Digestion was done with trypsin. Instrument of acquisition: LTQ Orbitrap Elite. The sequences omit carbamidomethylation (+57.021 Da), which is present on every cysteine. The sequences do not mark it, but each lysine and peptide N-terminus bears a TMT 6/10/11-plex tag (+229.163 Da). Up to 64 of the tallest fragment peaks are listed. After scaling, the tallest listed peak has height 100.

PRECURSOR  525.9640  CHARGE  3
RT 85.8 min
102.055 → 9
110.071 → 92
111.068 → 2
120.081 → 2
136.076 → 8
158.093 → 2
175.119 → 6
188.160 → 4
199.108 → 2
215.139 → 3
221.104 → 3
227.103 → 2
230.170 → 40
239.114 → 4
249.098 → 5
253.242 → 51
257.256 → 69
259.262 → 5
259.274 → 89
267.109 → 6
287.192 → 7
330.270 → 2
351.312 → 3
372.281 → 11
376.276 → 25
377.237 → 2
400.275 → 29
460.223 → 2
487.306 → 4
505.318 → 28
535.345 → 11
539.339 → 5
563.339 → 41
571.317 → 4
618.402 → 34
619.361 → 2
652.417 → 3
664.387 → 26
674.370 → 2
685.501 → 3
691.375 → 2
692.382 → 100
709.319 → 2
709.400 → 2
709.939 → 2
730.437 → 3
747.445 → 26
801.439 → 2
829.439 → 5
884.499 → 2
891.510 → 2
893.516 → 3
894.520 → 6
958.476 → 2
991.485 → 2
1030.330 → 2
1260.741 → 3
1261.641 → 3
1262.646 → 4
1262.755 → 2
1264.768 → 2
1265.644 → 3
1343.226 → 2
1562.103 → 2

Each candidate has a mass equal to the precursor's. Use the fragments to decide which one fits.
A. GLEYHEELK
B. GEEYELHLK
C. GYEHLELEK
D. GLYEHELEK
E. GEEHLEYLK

GLYEHELEK, labeled D. A count of matched b and y ions gives 9 for A, 2 for B, 7 for C, 11 for D and 3 for E.

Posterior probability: 0.99
Ion assignments: 692.38 [b(4)], 110.07 [Imm-H], 563.34 [b(3)], 230.17 [cleaved tag], 618.40 [y(3)], 400.28 [b(2)], 505.32 [y(2)], 664.39 [a(4)], 747.45 [y(4)], 376.28 [y(1)], 372.28 [a(2)], 535.35 [a(3)], 102.06 [Imm-E], 136.08 [Imm-Y], 287.19 [b(1)], 267.11 [int. EH], 829.44 [b(5)], 249.10 [int. EH-H2O], 487.31 [y(2)-H2O], 239.11 [int. EH-CO], 674.37 [b(4)-H2O], 884.50 [y(5)], 958.48 [b(6)]